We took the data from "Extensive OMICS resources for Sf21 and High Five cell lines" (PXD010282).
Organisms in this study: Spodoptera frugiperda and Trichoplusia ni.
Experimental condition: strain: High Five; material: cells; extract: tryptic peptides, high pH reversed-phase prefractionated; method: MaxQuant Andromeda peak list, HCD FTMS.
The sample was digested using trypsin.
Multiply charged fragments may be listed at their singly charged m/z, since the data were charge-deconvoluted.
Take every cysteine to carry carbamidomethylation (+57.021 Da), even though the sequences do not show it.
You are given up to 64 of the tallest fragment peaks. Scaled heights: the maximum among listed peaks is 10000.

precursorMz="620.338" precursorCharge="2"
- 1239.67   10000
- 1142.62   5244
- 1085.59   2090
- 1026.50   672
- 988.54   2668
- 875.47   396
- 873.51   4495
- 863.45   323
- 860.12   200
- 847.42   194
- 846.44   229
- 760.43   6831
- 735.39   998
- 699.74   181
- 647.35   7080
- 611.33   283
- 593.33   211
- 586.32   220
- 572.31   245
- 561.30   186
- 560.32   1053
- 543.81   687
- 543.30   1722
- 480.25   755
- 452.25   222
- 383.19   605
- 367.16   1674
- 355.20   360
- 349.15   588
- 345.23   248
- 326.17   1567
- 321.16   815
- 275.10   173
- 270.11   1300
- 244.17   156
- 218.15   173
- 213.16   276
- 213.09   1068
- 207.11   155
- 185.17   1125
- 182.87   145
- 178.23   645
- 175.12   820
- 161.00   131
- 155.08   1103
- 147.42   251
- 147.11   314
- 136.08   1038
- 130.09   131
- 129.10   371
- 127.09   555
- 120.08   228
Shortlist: {"PGPDLLSSQGLR": 0.99}
Molecular formula: C53H90N16O18
Bond coverage: 9 of 11
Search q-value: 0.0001
Protein match: Putative exosome complex component RRP41 (LOC113506358, A0A7E5WW03)
Residues: 2-13
Organism: Trichoplusia ni
Stretches of unproven order: S8-Q9, G10-L11
Peak labels:
- 1239.67   10000 prec
- 1142.62   5244 y11
- 1085.59   2090 y10
- 1026.50   672 none
- 988.54   2668 y9
- 875.47   396 none
- 873.51   4495 y8
- 863.45   323 none
- 860.12   200 none
- 847.42   194 none
- 846.44   229 none
- 760.43   6831 y7
- 735.39   998 none
- 699.74   181 none
- 647.35   7080 y6
- 611.33   283 prec-H2O^2+
- 593.33   211 b6
- 586.32   220 none
- 572.31   245 none
- 561.30   186 none
- 560.32   1053 y5
- 543.81   687 none
- 543.30   1722 y10^2+
- 480.25   755 b5
- 452.25   222 a5
- 383.19   605 internal GPDL
- 367.16   1674 b4
- 355.20   360 none
- 349.15   588 b4-H2O
- 345.23   248 y3
- 326.17   1567 internal PDL
- 321.16   815 none
- 275.10   173 none
- 270.11   1300 internal GPD
- 244.17   156 none
- 218.15   173 none
- 213.16   276 none
- 213.09   1068 internal PD
- 207.11   155 none
- 185.17   1125 none
- 182.87   145 none
- 178.23   645 none
- 175.12   820 y1
- 161.00   131 none
- 155.08   1103 b2
- 147.42   251 none
- 147.11   314 none
- 136.08   1038 none
- 130.09   131 none
- 129.10   371 none
- 127.09   555 a2
- 120.08   228 none